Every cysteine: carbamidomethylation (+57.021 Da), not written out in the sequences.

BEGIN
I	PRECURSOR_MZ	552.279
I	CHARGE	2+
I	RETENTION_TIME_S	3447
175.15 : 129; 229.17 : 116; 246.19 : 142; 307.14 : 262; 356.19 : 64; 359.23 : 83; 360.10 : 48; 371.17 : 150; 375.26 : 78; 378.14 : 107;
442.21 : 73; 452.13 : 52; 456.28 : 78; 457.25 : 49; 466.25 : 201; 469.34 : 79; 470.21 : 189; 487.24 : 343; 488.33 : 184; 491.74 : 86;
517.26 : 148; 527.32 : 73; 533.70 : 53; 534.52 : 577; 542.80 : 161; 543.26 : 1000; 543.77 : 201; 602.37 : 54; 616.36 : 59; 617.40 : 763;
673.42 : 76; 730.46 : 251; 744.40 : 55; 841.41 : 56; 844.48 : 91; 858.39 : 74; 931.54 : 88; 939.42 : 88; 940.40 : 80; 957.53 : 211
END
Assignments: 246.19 is y(2) +VK, 359.23 is y(3) +I, 488.33 is y(4) +E, 617.40 is y(5) +E, 730.46 is y(6) +I, 844.48 is y(7) +N, 931.54 is y(8) +S, 466.25 is y(8)²⁺, 487.24 is b(5), 616.36 is b(6) +E, 858.39 is b(8) +EI, 957.53 is b(9) +V, 229.17 is y(2)-NH3, 356.19 is b(4)-H2O, 469.34 is b(5)-H2O, 470.21 is b(5)-NH3, 841.41 is b(8)-NH3, 939.42 is b(9)-H2O, 543.26 is precursor-H2O²⁺
Possible peptides:
  GDSNIEEIVK, probability 0.99
Modifications: none; Calculated monoisotopic mass: 1102.5506 Da; Explained intensity: 61%; Cleavages seen: 8 of 9; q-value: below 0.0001; From protein: Photosystem II 11 kDa protein (AB1Y20_019571, A0AB34JS57); Position in protein: 95-104; Measured neutral mass: 1102.543 Da

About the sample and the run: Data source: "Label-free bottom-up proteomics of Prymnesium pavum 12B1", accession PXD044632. Sampled organism(s): Prymnesium parvum. Recorded for this sample: strain: 12B1; material: lyophilized cell pellet; extract: tryptic peptides (urea/SDS lysate). Enzymatic digestion was performed using trypsin. The peptide ions were fragmented by CID; the mass spectrometer was Orbitrap Fusion. Fragment tolerance: 0.5 m/z.